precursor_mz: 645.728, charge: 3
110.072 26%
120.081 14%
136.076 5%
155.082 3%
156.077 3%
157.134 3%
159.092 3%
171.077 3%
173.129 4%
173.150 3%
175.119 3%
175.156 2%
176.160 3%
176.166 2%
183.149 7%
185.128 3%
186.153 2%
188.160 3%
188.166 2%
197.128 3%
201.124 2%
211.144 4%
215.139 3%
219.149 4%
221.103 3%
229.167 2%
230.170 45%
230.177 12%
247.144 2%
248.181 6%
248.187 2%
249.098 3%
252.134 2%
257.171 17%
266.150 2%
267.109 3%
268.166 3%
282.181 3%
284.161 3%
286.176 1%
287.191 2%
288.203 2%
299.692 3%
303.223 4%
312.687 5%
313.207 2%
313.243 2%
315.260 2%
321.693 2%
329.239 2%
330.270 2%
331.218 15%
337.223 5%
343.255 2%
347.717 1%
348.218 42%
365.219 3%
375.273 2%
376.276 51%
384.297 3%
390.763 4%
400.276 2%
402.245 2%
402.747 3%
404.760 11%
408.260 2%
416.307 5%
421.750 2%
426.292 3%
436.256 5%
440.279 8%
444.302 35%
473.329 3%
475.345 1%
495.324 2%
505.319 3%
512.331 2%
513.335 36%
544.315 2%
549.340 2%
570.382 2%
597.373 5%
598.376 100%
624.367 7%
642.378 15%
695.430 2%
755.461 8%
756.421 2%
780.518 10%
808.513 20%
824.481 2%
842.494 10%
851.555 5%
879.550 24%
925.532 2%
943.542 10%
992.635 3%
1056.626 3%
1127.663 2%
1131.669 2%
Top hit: [+229.1629]-TLPGPLALTSLEHK[+229.1629] (confidence 0.99)
Modified residues: a TMT 6/10/11-plex tag on the N-terminus and a TMT 6/10/11-plex tag on K14
Formula: C83[13C]8H153N19[15N]2O24
Matched intensity: 72%
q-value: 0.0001
Protein match: Calmodulin-regulated spectrin-associated protein 3 (CAMSAP3, Q9P1Y5)
Species: Homo sapiens
Measured neutral mass: 1934.162 Da
Order not fixed by the main ion series: P3-G4
Peak labels: 110.072 Imm-H | 155.082 int PG | 157.134 int LA-CO | 173.129 int SL-CO | 183.149 int LP-CO | 185.128 int LA | 197.128 int LT-H2O | 201.124 int SL | 211.144 int LP | 215.139 int LT | 230.170 intact tag | 249.098 int EH-H2O | 252.134 int PGP | 257.171 y(2)++ | 267.109 int EH | 268.166 int LPG | 282.181 int PLA | 286.176 int ALT | 303.223 a(1) | 312.687 y(3)-H2O++ | 321.693 y(3)++ | 331.218 b(1) | 365.219 int LPGP | 376.276 y(1) | 416.307 a(2) | 421.750 y(5)++ | 426.292 b(2)-H2O | 436.256 int PGPLA | 444.302 b(2) | 495.324 y(2)-H2O | 513.335 y(2) | 549.340 int PGPLAL | 570.382 a(4) | 598.376 b(4) | 624.367 y(3)-H2O | 642.378 y(3) | 695.430 b(5) | 755.461 y(4) | 780.518 a(6) | 808.513 b(6) | 824.481 y(5)-H2O | 842.494 y(5) | 851.555 a(7) | 879.550 b(7) | 925.532 y(6)-H2O | 943.542 y(6) | 992.635 b(8) | 1056.626 y(7) | 1127.663 y(8)

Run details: Sample: Homo sapiens. Recorded for this sample: run type: fraction series; material: cells; fraction: 8. Digestion: trypsin. Spectra from Q Exactive HF, fragmentation method HCD.